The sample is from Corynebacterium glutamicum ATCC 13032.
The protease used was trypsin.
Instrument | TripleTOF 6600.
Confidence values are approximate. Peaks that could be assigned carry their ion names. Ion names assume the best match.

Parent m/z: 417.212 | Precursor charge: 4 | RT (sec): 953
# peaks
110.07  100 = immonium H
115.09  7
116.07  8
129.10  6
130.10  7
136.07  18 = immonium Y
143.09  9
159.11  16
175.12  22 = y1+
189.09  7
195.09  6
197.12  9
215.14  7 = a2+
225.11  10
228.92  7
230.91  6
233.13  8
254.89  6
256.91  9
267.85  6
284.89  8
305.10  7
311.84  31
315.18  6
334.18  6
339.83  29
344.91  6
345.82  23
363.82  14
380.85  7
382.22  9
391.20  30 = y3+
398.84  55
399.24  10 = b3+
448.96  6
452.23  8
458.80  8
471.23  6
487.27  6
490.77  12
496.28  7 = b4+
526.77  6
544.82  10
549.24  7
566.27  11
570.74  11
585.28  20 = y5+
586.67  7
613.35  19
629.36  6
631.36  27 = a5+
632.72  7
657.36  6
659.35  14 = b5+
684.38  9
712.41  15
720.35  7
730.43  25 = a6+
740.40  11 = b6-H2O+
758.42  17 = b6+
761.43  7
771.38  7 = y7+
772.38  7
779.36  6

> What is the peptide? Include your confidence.
EIRPYVHSVGHSER
Chance of being right: 0.90
Could also be: none

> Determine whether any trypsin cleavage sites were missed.
There are none.